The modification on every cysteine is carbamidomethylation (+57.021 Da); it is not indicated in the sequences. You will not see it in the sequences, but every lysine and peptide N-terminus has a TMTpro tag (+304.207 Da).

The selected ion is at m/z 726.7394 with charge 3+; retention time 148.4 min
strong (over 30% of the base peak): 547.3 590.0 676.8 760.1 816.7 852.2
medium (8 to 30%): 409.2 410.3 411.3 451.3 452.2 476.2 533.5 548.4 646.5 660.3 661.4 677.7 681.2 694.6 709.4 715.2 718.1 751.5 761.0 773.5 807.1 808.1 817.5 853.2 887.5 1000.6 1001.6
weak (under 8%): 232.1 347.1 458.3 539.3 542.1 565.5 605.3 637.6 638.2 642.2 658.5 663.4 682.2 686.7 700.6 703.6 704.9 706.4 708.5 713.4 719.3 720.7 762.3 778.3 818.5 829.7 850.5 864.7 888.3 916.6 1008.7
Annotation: y2 = 232.1 | y3 = 347.1 | y4 = 476.2 | b7++ = 533.5 | b2 = 539.3 | y5 = 547.3 | y5 13C = 548.4 | b8++ = 590.0 | b9++ = 646.5 | y6 = 660.3 | y6 13C = 661.4 | b10-H2O++ = 694.6 | b10++ = 703.6 | b11++ = 760.1 | y7 = 773.5 | b12++ = 816.7 | b5 = 850.5 | b13++ = 852.2 | y8 = 887.5 | y8 13C = 888.3 | b14++ = 916.6 | y9 = 1000.6
Best match: FSPLTTNLINLLAEN(deam)GR (high)
Molecular formula: C91[13C]7H161N23[15N]2O30; Residues the ladder does not order: F1-S2, P3-T5, T6-N7, G16-R17

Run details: Sample from Homo sapiens. Sample conditions: strain: HEK293A; material: cells; extract: streptavidin pulldown of biotinylated proteins; multiplexed conditions: Galphaq(Q209L)-TurboID, Galphaq(wild type)-TurboID, TurboID-CaaX control. Digestion protease: trypsin. Precursors were fragmented using CID; instrument: Orbitrap Fusion. Expect fragment mass errors of up to 0.5 m/z.